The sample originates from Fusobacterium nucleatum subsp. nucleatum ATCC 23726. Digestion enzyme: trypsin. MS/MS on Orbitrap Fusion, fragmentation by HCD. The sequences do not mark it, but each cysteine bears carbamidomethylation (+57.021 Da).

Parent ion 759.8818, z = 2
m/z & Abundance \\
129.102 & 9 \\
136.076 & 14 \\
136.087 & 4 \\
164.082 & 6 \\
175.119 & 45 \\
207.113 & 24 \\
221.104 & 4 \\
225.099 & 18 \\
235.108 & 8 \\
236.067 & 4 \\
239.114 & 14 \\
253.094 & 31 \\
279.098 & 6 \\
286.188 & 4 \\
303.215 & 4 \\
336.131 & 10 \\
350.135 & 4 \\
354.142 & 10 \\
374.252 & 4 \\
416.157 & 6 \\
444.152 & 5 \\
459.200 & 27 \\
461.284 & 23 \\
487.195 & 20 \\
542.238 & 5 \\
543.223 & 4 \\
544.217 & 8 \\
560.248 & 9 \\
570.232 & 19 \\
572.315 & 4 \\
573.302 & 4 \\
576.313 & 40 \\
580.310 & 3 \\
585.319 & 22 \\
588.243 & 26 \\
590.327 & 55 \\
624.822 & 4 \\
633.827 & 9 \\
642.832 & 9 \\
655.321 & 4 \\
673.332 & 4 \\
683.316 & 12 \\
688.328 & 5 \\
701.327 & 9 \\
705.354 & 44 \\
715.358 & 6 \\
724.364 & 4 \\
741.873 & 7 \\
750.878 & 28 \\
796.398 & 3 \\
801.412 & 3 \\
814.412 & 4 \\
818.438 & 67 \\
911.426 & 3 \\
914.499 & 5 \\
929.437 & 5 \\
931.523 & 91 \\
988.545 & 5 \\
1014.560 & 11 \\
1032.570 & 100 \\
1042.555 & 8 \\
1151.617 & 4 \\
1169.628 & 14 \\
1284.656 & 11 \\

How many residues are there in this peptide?
Number of residues: 13.

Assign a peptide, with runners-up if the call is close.
AYDHTLLDESAKR - 99%

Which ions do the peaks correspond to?
136.076 -> imm. Y, 175.119 -> y(1), 207.113 -> a(2), 221.104 -> HT-H2O internal, 225.099 -> DH-CO internal, 235.108 -> b(2), 239.114 -> HT internal, 253.094 -> DH internal, 279.098 -> YD internal, 286.188 -> y(2)-NH3, 303.215 -> y(2), 336.131 -> DHT-H2O internal, 350.135 -> b(3), 354.142 -> DHT internal, 374.252 -> y(3), 416.157 -> YDH internal, 459.200 -> a(4), 461.284 -> y(4), 487.195 -> b(4), 560.248 -> a(5), 570.232 -> b(5)-H2O, 572.315 -> y(5)-H2O, 573.302 -> y(5)-NH3, 576.313 -> y(10)-H2O++, 585.319 -> y(10)++, 588.243 -> b(5), 590.327 -> y(5), 633.827 -> y(11)-H2O++, 642.832 -> y(11)++, 673.332 -> a(6), 683.316 -> b(6)-H2O, 688.328 -> y(6)-NH3, 701.327 -> b(6), 705.354 -> y(6), 715.358 -> y(12)-H2O++, 724.364 -> y(12)++, 750.878 -> precursor-H2O++, 796.398 -> b(7)-H2O, 801.412 -> y(7)-NH3, 814.412 -> b(7), 818.438 -> y(7), 911.426 -> b(8)-H2O, 914.499 -> y(8)-NH3, 929.437 -> b(8), 931.523 -> y(8), 1014.560 -> y(9)-H2O, 1032.570 -> y(9), 1151.617 -> y(10)-H2O, 1169.628 -> y(10), 1284.656 -> y(11)

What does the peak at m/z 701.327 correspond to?
m/z 701.327, ion b(6), the first 6 residues (AYDHTL), charge 1+.

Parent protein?
Small ribosomal subunit protein uS10 (rpsJ, Q8RIF4), residues 12 to 24.

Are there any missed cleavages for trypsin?
After K12; 1 in total.